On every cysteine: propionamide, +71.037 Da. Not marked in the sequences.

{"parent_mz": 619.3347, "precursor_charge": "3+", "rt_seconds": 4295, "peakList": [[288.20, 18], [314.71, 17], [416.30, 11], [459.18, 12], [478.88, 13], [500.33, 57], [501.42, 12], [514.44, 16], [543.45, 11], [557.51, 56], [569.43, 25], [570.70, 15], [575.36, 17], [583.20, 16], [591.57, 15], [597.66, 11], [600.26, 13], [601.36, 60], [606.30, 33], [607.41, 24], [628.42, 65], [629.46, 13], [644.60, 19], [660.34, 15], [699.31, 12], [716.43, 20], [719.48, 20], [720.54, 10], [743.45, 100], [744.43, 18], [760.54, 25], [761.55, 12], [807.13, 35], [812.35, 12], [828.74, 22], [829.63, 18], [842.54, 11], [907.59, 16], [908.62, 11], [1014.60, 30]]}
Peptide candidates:
- LIDNIFLANVDPDIQR (prob. 0.99)
Modifications: none | Error: -0.9 ppm | Observed mass: 1854.982 Da | Order taken from the database: L1-I5, P12-D13, I14-R16
Interpreted peaks:
| m/z | ion |
|---|---|
| 314.71 | y5++ |
| 416.30 | y3+ |
| 478.88 | y8++ |
| 514.44 | y9++ |
| 557.51 | b10++ |
| 569.43 | b5+ |
| 628.42 | y5+ |
| 629.46 | y5+ isotope |
| 644.60 | y11++ |
| 716.43 | b6+ |
| 743.45 | y6+ |
| 744.43 | y6+ isotope |
| 842.54 | y7+ |
| 1014.60 | b9+ |

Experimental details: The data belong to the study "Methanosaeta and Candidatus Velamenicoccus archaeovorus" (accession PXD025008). Sample details: run type: fraction series; organism: Methanosaeta and Candidatus Velamenicoccus archaeovorus (enrichment culture); material: cells; medium: methanogenic medium with limonene as carbon source; extract: 10 000 S pellet (10kS cells); fraction: gel slice 02. The proteins had been digested by trypsin. How were the spectra acquired? On LTQ Orbitrap Velos, using CID. Fragment tolerance: 0.5 m/z.